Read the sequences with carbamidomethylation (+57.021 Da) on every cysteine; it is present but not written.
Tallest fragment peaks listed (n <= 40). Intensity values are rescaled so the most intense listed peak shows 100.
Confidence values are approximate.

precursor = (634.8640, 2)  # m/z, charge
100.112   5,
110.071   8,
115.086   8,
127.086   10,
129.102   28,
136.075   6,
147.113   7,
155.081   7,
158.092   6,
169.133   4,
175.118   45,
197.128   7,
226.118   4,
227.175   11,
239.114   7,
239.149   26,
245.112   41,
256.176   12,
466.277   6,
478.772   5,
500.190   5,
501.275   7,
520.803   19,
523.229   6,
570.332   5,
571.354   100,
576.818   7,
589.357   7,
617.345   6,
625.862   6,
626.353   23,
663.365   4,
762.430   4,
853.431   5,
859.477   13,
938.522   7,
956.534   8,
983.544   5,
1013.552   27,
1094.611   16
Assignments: 127.086 -> internal GP-CO | 155.081 -> internal GP | 158.092 -> y_1-NH3 | 169.133 -> internal PV-CO | 175.118 -> y_1 | 197.128 -> internal PV | 239.149 -> b_2-NH3 | 256.176 -> b_2 | 478.772 -> y_8(2+) | 576.818 -> y_10-NH3(2+) | 625.862 -> parent-H2O(2+) | 626.353 -> parent-NH3(2+) | 663.365 -> y_5 | 762.430 -> y_6 | 853.431 -> b_8 | 859.477 -> y_7 | 938.522 -> y_8-H2O | 956.534 -> y_8 | 1013.552 -> y_9 | 1094.611 -> b_10
Peptide candidates:
1. VRGPPVSCIKR (firm, 99%)
Modifications: only the fixed ones
Error: -3.8 ppm
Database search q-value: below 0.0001
Source protein: Lactotransferrin (LTF, P02788)
Location: 48-58
Taxon: Homo sapiens
Neutral mass: 1267.713 Da

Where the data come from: The study's record names Mycobacterium tuberculosis and Homo sapiens. Sample details: extract: FASP tryptic digest. Proteins were proteolysed with trypsin. Data were collected with HCD fragmentation on Q Exactive.